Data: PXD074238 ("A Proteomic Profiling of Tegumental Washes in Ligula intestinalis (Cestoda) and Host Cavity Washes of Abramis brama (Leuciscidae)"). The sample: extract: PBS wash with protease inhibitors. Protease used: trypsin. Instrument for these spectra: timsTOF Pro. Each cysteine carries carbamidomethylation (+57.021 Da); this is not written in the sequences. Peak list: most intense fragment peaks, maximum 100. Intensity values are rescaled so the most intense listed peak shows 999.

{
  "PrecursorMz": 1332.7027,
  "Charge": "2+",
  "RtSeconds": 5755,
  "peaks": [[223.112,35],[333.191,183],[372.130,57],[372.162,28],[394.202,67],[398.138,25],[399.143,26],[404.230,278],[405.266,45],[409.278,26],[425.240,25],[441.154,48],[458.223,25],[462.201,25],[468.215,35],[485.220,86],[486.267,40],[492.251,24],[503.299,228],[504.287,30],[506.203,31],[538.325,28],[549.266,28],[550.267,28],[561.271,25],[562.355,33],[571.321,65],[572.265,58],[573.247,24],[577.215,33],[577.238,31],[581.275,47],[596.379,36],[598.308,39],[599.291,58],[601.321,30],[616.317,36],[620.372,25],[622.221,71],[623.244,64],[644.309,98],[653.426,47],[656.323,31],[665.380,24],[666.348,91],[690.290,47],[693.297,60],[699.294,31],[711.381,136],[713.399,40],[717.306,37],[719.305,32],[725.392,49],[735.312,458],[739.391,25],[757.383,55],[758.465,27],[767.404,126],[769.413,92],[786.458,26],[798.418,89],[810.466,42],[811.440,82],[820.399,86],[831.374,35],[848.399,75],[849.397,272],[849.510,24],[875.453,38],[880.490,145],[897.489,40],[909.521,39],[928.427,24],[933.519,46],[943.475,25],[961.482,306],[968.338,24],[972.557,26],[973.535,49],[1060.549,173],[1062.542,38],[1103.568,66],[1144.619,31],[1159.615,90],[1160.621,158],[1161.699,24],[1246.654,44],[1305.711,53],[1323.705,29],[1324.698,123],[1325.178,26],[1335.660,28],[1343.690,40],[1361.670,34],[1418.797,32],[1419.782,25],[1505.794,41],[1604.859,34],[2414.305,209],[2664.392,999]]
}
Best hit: YSPNCILLVVSNPVDILTYVAWK (high)
Explained intensity: 56%
Backbone bonds with an ion: 15 of 22
Order taken from the database: Y1-S2, P3-N4, N12-I16, W22-K23
What each peak is:
ion	m/z
a2	223.112
y2	333.191
y3	404.230
int PVDI	425.240
b4	462.201
int PNCI	485.220
y4-NH3	486.267
y4	503.299
int PVDIL	538.325
b5	622.221
y5	666.348
int PNCILL	711.381
b6-H2O	717.306
b6	735.312
y6	767.404
a7	820.399
b7-NH3	831.374
b7	848.399
y7	880.490
b8-H2O	943.475
b8	961.482
b9	1060.549
b10	1159.615
b11	1246.654
precursor-H2O 2+	1323.705
b12-NH3	1343.690
y13	1505.794
y14	1604.859
y21	2414.305
precursor	2664.392